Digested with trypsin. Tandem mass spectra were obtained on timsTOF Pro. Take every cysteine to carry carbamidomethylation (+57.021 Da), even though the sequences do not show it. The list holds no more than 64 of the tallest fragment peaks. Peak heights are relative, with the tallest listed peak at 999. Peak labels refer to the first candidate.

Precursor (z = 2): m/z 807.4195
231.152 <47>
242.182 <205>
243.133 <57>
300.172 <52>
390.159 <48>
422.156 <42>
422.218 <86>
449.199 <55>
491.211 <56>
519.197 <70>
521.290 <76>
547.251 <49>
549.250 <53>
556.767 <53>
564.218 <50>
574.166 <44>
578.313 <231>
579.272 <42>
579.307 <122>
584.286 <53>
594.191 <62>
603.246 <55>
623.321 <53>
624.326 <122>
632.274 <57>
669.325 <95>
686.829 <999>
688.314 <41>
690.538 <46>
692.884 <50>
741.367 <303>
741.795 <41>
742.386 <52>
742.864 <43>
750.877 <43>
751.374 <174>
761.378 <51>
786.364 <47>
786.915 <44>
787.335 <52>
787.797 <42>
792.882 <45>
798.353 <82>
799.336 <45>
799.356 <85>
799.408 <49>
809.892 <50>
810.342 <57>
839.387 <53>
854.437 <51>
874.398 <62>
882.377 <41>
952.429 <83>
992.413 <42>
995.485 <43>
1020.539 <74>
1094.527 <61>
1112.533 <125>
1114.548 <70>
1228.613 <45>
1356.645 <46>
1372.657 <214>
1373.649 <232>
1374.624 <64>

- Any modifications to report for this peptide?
  No, none.

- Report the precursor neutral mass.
  1612.824 Da = 2 × (m/z − 1.00728).

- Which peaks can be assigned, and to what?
  - y(4), 422.22
- y(5), 521.29
- y(6), 578.31
- y(7), 741.37
- y(8), 854.44
- y(10), 1112.53
- y(10)(2+), 556.77
- y(12), 1372.66
- y(12)(2+), 686.83
- y(13)(2+), 750.88
- b(2), 242.18
- y(10)-H2O, 1094.53
- b(6)-H2O, 742.39
- internal EI, 243.13
- internal PYE, 390.16
- y(12) isotope, 1373.65

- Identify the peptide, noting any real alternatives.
  LKPYEEIYGVSSTK (confidence 99%)

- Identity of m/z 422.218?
  It is y(4) at m/z 422.218: the last 4 residues (SSTK), charge 1+.

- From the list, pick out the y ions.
  y4, y5, y6, y7, y8, y10, y12 and y13.

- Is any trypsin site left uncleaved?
  Missed sites: 0.